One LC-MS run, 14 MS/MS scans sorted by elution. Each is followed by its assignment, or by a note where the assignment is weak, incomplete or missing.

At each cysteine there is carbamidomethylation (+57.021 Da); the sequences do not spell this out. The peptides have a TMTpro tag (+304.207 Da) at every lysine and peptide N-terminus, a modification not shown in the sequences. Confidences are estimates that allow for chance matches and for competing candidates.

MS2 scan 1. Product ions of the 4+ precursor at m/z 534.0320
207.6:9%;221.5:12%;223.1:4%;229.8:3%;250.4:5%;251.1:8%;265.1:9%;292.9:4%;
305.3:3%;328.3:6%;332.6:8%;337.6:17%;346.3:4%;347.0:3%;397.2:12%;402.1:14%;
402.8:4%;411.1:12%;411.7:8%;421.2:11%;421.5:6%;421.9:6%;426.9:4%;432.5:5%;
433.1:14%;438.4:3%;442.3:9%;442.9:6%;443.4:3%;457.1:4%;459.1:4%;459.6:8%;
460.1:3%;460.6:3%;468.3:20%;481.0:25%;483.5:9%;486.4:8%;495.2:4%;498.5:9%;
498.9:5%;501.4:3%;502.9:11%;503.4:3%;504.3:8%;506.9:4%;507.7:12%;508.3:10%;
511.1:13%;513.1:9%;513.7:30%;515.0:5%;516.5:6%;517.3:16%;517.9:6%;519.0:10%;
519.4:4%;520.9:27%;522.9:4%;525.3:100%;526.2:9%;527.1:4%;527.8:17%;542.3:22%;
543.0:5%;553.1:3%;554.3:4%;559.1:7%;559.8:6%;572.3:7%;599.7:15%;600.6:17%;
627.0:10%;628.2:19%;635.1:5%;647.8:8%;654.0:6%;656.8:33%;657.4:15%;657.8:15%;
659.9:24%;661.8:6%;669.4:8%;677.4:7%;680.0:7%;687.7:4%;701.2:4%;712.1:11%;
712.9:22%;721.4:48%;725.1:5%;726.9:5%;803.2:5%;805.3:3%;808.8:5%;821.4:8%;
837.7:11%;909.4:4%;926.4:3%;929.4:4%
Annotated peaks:
  265.1 b2^2
  442.3 b1
  468.3 b5^2
  525.3 b6^2
  542.3 y7^2
  599.7 y8^2
  656.8 y9^2
  721.4 y10^2
  821.4 b4
Proposed peptide: HSYENDGGQPHKR, probability 98%

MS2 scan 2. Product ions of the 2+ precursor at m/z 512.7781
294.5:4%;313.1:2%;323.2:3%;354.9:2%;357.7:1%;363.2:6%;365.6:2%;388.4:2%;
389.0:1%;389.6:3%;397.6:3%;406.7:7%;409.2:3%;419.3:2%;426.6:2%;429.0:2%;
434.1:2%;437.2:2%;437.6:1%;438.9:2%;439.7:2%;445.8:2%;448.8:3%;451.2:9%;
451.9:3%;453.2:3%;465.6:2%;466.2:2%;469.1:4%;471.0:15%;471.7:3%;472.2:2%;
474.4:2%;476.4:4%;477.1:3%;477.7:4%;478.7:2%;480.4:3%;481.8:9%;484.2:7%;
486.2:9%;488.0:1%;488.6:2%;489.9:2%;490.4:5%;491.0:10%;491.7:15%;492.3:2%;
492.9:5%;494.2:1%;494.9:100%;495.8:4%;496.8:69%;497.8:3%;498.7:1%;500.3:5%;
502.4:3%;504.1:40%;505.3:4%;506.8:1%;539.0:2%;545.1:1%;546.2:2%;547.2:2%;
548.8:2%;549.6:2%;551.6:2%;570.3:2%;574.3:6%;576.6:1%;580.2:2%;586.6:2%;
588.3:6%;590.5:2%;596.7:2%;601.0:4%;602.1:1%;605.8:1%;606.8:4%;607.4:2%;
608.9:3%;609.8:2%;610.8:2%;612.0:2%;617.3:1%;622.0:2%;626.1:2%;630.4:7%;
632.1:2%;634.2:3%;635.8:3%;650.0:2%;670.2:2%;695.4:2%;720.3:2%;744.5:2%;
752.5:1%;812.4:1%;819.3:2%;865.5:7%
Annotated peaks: nothing assigned
Proposed peptide: no reliable match

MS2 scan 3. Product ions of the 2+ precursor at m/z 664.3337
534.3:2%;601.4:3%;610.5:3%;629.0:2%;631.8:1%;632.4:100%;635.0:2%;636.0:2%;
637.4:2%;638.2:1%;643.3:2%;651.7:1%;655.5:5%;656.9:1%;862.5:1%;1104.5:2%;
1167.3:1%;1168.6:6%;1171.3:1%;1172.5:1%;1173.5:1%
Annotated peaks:
  655.5 p-18^2
  862.5 b6
Proposed peptide: SAAEAQGM[Oxidation]SR, probability 60%; something else, probability 40%

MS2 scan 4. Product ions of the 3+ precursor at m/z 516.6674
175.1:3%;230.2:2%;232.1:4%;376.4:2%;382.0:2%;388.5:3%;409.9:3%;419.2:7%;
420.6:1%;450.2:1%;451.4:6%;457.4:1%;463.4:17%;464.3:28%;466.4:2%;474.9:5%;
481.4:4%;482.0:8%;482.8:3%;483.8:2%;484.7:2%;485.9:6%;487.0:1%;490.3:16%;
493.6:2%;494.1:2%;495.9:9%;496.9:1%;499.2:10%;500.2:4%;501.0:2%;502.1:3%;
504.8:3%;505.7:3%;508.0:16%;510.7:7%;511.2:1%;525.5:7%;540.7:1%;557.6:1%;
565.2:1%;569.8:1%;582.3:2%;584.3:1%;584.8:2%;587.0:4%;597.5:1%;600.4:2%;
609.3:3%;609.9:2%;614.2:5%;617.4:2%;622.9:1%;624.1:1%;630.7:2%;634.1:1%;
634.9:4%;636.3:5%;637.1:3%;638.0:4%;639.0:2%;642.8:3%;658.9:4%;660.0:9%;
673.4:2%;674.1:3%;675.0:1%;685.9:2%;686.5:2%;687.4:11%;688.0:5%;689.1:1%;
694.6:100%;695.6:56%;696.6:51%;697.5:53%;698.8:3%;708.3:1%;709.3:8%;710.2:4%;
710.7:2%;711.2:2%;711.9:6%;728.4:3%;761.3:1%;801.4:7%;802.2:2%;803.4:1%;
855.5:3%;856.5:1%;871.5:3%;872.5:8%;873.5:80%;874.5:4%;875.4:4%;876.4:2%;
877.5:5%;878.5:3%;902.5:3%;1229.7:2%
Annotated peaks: nothing assigned
Proposed peptide: no reliable match

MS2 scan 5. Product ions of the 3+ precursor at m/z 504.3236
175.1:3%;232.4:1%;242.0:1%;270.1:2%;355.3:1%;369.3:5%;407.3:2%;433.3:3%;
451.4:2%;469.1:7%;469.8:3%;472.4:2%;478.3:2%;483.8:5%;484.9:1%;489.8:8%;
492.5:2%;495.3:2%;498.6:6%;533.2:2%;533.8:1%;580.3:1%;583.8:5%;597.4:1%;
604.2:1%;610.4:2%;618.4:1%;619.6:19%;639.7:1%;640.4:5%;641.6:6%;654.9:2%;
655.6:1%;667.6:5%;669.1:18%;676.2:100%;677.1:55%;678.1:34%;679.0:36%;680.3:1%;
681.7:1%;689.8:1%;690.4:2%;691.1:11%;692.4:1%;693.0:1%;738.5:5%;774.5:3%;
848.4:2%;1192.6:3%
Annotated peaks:
  175.1 y1
  369.3 b1^2
  433.3 b2^2
  483.8 b3^2
  498.6 p-18^3
  533.2 b4^2
  583.8 b5^2
  610.4 b6-18^2
  619.6 b6^2
  669.1 b7^2
  774.5 y7
Proposed peptide: KQTVTAVR, probability 90%

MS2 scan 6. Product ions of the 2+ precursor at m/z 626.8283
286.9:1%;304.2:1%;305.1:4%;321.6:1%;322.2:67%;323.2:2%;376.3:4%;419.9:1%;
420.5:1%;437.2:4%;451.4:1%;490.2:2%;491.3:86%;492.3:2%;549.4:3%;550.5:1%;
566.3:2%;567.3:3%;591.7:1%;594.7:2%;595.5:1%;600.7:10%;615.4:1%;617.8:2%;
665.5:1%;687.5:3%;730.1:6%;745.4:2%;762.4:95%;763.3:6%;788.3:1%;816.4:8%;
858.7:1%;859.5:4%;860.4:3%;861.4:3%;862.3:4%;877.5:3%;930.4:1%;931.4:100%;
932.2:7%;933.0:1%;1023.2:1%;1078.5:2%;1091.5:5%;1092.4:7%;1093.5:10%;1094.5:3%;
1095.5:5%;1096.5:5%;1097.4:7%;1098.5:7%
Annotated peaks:
  305.1 y2-17
  322.2 y2
  376.3 b1
  437.2 y3
  491.3 b2
  492.3 b2+i
  687.5 b4
  762.4 y6
  763.3 y6+i
  816.4 b5
  859.5 y7-18
  877.5 y7
  931.4 b6
  1078.5 b7
Proposed peptide: ADPVEDFR, probability 99%

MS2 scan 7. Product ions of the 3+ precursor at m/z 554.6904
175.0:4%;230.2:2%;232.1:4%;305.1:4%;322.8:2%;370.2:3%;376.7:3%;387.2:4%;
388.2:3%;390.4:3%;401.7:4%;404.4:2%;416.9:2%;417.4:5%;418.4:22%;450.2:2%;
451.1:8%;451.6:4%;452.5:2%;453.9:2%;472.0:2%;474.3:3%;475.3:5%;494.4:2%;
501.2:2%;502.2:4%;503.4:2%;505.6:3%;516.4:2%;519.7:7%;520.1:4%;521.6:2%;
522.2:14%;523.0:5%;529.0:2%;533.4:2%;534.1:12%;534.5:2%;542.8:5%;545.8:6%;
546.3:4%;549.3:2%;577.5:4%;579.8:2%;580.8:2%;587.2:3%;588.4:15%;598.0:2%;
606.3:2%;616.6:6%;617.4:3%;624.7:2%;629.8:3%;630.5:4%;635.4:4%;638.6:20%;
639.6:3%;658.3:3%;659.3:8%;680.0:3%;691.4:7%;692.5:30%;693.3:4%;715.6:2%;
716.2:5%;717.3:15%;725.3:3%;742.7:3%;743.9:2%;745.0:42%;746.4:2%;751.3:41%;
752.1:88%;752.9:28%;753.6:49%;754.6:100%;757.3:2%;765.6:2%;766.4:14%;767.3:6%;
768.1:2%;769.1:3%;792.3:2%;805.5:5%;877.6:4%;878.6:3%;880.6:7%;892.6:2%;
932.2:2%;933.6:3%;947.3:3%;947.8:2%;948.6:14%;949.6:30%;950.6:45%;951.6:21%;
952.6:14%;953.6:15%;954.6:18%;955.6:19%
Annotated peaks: nothing assigned
Proposed peptide: no confident match

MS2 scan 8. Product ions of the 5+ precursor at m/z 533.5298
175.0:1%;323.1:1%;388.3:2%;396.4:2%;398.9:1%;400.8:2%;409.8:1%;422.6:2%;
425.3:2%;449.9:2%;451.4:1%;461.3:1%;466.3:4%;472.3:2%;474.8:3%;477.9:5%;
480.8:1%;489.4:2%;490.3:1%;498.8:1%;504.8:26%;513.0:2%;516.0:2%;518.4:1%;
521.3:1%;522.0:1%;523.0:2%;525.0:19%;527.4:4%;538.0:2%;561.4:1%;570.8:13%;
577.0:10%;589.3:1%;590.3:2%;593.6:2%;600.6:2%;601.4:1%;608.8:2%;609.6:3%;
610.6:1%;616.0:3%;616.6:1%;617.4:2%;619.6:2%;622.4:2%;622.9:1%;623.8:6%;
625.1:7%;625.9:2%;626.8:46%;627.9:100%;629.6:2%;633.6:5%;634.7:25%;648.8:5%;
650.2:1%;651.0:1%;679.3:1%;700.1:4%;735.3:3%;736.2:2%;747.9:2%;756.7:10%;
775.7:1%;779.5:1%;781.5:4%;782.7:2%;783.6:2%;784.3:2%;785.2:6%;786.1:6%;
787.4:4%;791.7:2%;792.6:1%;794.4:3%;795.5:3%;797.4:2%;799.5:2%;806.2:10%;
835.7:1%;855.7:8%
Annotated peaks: nothing assigned
Proposed peptide: unidentified

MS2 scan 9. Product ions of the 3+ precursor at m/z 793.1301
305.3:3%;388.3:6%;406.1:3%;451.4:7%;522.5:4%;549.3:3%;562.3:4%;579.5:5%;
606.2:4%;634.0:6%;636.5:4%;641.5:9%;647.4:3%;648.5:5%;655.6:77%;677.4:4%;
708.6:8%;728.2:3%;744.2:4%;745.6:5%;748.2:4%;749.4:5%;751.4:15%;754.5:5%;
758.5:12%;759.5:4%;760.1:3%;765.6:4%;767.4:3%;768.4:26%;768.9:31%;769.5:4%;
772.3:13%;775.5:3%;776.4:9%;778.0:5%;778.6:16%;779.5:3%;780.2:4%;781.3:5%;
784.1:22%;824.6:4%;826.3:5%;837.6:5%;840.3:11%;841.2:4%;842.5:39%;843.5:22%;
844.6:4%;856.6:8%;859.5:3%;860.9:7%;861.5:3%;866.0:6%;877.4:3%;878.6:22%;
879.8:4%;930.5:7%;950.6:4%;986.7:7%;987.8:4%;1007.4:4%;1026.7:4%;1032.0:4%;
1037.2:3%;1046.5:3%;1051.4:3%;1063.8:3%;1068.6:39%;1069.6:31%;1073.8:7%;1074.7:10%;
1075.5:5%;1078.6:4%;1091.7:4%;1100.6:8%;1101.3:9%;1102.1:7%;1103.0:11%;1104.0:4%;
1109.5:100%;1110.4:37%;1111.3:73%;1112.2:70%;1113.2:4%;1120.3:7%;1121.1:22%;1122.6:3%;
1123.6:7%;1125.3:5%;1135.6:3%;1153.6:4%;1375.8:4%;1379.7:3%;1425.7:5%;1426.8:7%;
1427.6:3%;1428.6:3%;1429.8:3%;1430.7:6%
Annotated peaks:
  549.3 y4
  647.4 b3
  648.5 y5
  655.6 b6^2
  745.6 y6
  751.4 y10^2
  758.5 b4-18
  759.5 b4-18+i
  768.9 b8^2
  776.4 b4
  842.5 y7
  843.5 y7+i
  859.5 b5-18
  877.4 b5
  986.7 y14^2
  1068.6 y9
  1069.6 y9+i
Proposed peptide: TLQETKPEPPVNFLR, probability 99%

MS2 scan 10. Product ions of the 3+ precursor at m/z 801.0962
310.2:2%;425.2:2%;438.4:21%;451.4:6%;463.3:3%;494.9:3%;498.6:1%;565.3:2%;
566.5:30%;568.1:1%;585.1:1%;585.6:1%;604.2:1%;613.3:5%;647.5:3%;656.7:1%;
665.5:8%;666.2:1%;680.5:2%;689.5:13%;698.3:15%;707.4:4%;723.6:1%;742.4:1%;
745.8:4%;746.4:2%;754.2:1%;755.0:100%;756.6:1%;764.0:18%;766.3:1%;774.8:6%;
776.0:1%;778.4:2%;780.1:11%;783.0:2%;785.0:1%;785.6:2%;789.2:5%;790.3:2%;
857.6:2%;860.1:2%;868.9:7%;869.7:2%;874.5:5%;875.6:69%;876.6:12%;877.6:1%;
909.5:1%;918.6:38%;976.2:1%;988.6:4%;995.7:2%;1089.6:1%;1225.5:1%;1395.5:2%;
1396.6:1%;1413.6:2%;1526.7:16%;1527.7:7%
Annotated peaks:
  438.4 y5^2
  451.4 y1
  463.3 b2
  494.9 y6^2
  566.5 y2
  613.3 b10^2
  665.5 y3
  698.3 b12-18^2
  707.4 b12^2
  755.0 b13-18^2
  764.0 b13^2
  857.6 y5-18
  875.6 y5
  876.6 y5+i
  918.6 b16^2
  988.6 y6
  995.7 b8
  1395.5 b12-18
  1396.6 b12-18+i
  1526.7 b13
  1527.7 b13+i
Proposed peptide: GTPSSGGFDDSTLPLVDK, probability 99%

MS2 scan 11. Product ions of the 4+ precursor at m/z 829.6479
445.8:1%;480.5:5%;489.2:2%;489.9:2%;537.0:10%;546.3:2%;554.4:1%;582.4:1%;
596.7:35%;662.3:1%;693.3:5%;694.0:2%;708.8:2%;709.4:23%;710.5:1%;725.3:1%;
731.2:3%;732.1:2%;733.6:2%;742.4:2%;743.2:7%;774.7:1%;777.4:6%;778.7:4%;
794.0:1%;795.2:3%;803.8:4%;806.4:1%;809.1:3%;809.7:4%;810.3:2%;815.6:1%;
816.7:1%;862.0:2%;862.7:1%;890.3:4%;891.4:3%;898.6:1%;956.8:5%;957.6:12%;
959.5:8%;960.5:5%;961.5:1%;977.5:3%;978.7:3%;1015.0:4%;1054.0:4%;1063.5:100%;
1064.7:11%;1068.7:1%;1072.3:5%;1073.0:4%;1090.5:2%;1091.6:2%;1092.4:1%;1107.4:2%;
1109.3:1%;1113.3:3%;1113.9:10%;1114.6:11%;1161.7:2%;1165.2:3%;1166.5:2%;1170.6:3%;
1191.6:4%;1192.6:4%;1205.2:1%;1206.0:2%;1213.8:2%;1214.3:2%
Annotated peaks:
  489.2 y4
  537.0 b7-18^2
  596.7 b8^2
  709.4 y18^3
  777.4 b4
  890.3 b5
  959.5 b6-18
  960.5 b6-18+i
  977.5 b6
  1063.5 y18^2
  1107.4 y9
  1113.9 y19^2
  1191.6 b8
  1192.6 b8+i
Proposed peptide: ELDDISLTPDPEPTHEDPNYLMANER, probability 90%

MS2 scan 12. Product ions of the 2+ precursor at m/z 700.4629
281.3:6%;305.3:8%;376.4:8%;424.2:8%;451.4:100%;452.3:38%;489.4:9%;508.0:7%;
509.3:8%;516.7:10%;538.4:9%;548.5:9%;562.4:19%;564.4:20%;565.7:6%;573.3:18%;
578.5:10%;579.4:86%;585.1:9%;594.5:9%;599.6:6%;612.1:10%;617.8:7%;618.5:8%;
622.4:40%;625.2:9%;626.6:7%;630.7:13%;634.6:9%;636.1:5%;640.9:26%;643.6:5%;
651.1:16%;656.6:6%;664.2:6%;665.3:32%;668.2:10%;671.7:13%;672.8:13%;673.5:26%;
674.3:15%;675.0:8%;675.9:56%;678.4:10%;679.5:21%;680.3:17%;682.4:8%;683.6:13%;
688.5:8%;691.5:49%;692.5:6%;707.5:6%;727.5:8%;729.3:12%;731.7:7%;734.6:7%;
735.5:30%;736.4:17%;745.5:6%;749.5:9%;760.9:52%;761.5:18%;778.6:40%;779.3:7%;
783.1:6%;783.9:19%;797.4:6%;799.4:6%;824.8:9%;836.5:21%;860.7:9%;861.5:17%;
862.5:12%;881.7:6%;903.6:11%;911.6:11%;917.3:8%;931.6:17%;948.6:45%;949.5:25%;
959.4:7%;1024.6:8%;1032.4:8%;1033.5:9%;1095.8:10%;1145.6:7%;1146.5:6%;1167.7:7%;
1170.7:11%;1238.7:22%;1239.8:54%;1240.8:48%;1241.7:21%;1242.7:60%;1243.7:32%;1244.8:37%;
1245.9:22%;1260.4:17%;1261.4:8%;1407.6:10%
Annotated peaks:
  424.2 a1
  451.4 y1
  509.3 b2
  564.4 y2
  594.5 a3
  622.4 b3
  665.3 y3
  691.5 p-18^2
  707.5 a4
  735.5 b4
  736.4 b4+i
  761.5 y4-17
  778.6 y4
  836.5 b5
  931.6 b6-18 or y6-17
  948.6 y6
Proposed peptide: FGILTLK, probability 85%; something else, probability 15%

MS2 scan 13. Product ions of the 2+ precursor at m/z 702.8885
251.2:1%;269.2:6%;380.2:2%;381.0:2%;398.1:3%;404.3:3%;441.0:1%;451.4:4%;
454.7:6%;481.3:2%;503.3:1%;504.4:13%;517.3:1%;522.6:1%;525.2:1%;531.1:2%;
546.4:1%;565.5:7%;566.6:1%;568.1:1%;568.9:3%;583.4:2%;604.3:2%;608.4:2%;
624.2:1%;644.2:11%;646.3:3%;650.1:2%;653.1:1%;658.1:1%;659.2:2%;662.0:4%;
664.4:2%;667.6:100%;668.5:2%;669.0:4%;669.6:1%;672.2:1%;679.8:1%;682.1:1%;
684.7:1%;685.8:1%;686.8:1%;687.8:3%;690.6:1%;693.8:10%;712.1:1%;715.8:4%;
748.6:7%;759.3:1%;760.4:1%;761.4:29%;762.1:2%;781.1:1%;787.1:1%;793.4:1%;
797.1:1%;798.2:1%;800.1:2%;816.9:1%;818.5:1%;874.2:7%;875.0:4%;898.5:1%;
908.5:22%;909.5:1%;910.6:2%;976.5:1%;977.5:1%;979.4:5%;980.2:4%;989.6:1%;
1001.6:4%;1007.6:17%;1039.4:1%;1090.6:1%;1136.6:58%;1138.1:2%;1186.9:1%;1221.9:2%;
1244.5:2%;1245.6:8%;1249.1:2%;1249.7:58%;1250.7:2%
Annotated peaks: nothing assigned
Proposed peptide: unknown

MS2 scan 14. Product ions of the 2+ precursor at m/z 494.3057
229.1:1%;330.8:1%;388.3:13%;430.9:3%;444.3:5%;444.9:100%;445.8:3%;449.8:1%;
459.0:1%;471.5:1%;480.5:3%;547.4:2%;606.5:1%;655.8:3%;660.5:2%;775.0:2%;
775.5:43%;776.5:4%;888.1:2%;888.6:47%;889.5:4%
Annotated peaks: nothing assigned
Proposed peptide: no confident match

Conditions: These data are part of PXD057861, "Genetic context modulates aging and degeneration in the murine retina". The sample was prepared from Mus musculus. The sample: material: retina; mixed conditions: nine mouse strains at 4, 12 and 18 months, both sexes, plus pooled carrier channel. Peptides were produced with trypsin as the protease. Fragment spectra were generated by CID and measured on Orbitrap Eclipse. Fragments were measured at unit resolution, so match them within 0.5 m/z.